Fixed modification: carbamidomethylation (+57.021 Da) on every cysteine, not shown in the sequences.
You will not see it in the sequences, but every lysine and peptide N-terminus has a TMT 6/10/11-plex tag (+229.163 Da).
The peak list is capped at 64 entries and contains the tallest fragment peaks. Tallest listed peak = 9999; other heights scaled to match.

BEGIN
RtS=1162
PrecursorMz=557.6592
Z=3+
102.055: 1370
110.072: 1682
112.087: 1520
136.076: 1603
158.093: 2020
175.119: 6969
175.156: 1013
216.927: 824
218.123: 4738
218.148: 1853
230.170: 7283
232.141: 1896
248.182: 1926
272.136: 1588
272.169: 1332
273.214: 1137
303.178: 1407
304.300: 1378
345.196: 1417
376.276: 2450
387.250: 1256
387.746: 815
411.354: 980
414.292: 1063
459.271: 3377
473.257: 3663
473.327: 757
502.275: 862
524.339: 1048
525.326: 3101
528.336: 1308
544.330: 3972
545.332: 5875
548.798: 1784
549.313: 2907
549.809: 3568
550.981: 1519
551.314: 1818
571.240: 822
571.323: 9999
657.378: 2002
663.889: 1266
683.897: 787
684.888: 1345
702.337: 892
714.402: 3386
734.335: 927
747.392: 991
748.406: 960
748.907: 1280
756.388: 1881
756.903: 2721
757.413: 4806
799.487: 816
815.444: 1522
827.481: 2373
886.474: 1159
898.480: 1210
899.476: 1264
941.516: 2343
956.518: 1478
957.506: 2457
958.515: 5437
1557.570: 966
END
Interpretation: DAKPLGEAGAAGR 0.90
Mods: only the fixed ones
Elemental formula: C66[13C]8H125N19[15N]2O22
Theoretical neutral mass: 1669.9517 Da
Matched intensity: 21%
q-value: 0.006
Protein match: Induced myeloid leukemia cell differentiation protein Mcl-1 homolog (Mcl1, Q9Z1P3)
Protein positions: 175-187
Neutral mass: 1669.956 Da
Peak identities:
Imm-E: 102.055
Imm-R-NH3: 112.087
y1-NH3: 158.093
y1: 175.119
cleaved tag: 230.170
y2: 232.141
y3: 303.178
b1: 345.196
b3++: 387.250
y6: 502.275
y12++: 663.889
y10: 898.480
y10 13C: 899.476

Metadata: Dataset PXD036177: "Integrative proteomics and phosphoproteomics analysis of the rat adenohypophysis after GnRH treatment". Organism of origin: Rattus norvegicus. Digested with trypsin. Mass spectrometer: Q Exactive HF. Fragmentation method: HCD.